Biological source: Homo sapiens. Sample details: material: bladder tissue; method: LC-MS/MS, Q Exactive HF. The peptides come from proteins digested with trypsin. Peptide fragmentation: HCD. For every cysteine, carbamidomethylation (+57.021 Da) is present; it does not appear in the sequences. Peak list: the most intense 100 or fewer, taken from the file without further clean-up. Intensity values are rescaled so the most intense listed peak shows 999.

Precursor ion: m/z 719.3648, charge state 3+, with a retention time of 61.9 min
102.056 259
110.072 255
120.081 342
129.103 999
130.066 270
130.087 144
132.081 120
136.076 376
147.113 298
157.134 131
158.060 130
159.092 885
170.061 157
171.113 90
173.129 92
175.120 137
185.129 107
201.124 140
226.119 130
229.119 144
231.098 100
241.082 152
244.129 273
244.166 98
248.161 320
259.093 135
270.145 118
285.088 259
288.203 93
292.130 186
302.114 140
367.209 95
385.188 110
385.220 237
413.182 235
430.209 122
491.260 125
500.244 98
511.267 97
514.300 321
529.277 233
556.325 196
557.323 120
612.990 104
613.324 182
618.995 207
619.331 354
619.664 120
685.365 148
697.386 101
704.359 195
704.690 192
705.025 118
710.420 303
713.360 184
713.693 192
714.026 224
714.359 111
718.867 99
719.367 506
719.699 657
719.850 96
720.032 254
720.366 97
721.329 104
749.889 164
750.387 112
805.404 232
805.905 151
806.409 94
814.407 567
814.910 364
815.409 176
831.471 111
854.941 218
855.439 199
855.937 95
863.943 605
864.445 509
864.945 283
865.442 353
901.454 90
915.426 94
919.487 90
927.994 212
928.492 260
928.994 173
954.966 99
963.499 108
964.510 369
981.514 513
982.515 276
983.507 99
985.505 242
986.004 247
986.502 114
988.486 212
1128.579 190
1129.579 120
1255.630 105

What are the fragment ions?
102.056 -> imm E; 110.072 -> imm H; 120.081 -> imm F; 129.103 -> y1-H2O; 130.087 -> y1-NH3; 147.113 -> y1; 159.092 -> imm W; 201.124 -> internal-VE-CO; 229.119 -> internal-VE; 231.098 -> internal-EE-CO; 241.082 -> internal-EE-H2O; 244.129 -> internal-DK; 248.161 -> y2; 259.093 -> internal-EE; 302.114 -> b2; 367.209 -> y3-H2O; 385.220 -> y3; 413.182 -> b3-NH3; 430.209 -> b3; 491.260 -> y8^2+; 500.244 -> y4; 511.267 -> b4-H2O; 529.277 -> b4; 618.995 -> y15^3+; 619.331 -> y15^3+ 13C; 619.664 -> y15^3+ 13C2; 685.365 -> y11^2+; 713.360 -> parent-H2O^3+; 713.693 -> parent-H2O^3+ 13C; 714.026 -> parent-H2O^3+ 13C2; 714.359 -> parent-H2O^3+ 13C3; 719.367 -> parent^3+; 719.699 -> parent^3+ 13C; 720.032 -> parent^3+ 13C2; 720.366 -> parent^3+ 13C3; 749.889 -> y12^2+; 750.387 -> y12^2+ 13C; 805.404 -> y13-H2O^2+; 805.905 -> y13-H2O^2+ 13C; 806.409 -> y13-H2O^2+ 13C2; 814.407 -> y13^2+; 814.910 -> y13^2+ 13C; 815.409 -> y13^2+ 13C2; 854.941 -> y14-H2O^2+; 855.439 -> y14-H2O^2+ 13C; 855.937 -> y14-H2O^2+ 13C2; 863.943 -> y14^2+; 864.445 -> y14^2+ 13C; 864.945 -> y14^2+ 13C2; 865.442 -> y14^2+ 13C3; 915.426 -> b7; 919.487 -> y15-NH3^2+; 927.994 -> y15^2+; 928.492 -> y15^2+ 13C; 928.994 -> y15^2+ 13C2; 954.966 -> b15^2+; 963.499 -> y8-H2O; 981.514 -> y8; 982.515 -> y8 13C; 985.505 -> y16^2+; 986.004 -> y16^2+ 13C; 986.502 -> y16^2+ 13C2; 1128.579 -> y9; 1129.579 -> y9 13C

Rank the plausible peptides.
WDKVEEQLFPLRDDHTK 99%